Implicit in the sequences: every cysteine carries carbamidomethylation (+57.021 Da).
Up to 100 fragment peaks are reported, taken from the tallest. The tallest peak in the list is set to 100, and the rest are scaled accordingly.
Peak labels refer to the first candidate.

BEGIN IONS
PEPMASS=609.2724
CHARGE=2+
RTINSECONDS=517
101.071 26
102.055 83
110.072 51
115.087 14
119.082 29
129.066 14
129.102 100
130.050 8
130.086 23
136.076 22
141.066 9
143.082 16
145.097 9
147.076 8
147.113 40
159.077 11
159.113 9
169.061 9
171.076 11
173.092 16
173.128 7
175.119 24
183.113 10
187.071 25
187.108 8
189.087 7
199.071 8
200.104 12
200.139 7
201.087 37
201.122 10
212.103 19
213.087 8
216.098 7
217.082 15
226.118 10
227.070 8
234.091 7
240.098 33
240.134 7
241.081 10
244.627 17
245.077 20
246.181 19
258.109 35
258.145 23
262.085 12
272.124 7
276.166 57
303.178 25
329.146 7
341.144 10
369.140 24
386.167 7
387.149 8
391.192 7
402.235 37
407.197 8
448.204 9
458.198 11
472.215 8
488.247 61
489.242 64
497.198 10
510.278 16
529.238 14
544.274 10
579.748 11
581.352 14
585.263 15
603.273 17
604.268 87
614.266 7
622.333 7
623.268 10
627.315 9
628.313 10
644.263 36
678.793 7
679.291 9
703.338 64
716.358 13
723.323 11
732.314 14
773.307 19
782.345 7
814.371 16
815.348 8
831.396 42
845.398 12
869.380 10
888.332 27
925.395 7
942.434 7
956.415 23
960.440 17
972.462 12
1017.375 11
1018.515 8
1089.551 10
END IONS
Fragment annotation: y1 +R at 175.12, y2 +Q at 303.18, y4 +GE at 489.24, y5 +D at 604.27, y6 +V at 703.34, y7 +Q at 831.40, y8 +E at 960.44, b2 +EG at 187.07, b3 +A at 258.11, b4 +E at 387.15, y4-NH3 at 472.22, y7-NH3 at 814.37, y7-H2O²⁺ at 407.20, y8-H2O at 942.43, b2-H2O at 169.06, b3-H2O at 240.10, b4-H2O at 369.14, b5-H2O at 497.20, a1 at 102.06, a2 at 159.08, internal-VDG at 272.12, internal-AEQ at 329.15, internal-GAEQ at 386.17, Q immonium at 101.07
Best candidate: EGAEQVDGEQR (99%)
Mods: none
Formula: C47H76N16O22
Calculated monoisotopic mass: 1216.5320 Da
Precursor mass error: -1.4 ppm
Bond coverage: 8 of 10
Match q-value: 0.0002
Source protein: Pre-mRNA-splicing factor PRP9 (PRP9, P19736)
Taxon: Saccharomyces cerevisiae
Observed mass: 1216.530 Da
Residues whose order the peaks leave open: E1-G2, G8-E9
Likely also present: TCSSCGYPSAK (2+), giving y1 at 147.11, b2 at 262.09, y4 at 402.24, y7 at 782.35, y8 at 869.38, y9 at 956.42

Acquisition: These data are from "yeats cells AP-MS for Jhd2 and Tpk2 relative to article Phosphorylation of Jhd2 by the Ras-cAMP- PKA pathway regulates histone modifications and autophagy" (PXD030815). The sample analysed here came from Saccharomyces cerevisiae. The sample: material: affinity-purified protein complexes from cell lysate; medium: YPD rich medium; time: grown to OD600 1.0; extract: anti-FLAG or IgG bead affinity purification, on-bead trypsin digest. The peptides come from proteins digested with trypsin. The fragmentation method was HCD, and the measurements were made on Q Exactive HF.